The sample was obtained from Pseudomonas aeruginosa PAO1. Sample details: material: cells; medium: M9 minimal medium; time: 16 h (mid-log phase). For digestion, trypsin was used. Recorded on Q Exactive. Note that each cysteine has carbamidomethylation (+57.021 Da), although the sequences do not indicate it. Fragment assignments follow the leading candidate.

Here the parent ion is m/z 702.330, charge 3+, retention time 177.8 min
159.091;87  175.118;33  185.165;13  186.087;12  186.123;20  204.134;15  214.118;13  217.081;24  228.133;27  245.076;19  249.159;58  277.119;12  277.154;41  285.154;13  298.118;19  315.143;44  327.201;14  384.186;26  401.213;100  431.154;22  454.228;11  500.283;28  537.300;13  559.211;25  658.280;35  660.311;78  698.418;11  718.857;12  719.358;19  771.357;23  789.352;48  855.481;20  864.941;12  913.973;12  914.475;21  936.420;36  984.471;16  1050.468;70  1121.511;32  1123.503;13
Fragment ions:
y1 175.118
y3 401.213
y4 500.283
y5 660.311
y6 789.352
y7 936.420
y8 1050.468
b2 245.076
b3 431.154
b4 559.211
b5 658.280
b6 771.357
b8 984.471
y3-NH3 384.186
a2 217.081
internal-AN 186.087
internal-NV-CO 186.123
internal-NV 214.118
internal-QV 228.133
internal-FE 277.119
internal-NVA 285.154
internal-WQ 315.143
internal-VLN 327.201
imm(W) 159.091
Best match: DEWQVLNVANFECVPER (firm, 99%)
Calculated mass: 2103.9684 Da
Bond coverage: 13 of 16
Protein match: Phosphoenolpyruvate carboxykinase (ATP) (pckA, Q9HTZ7)
Location: 138-154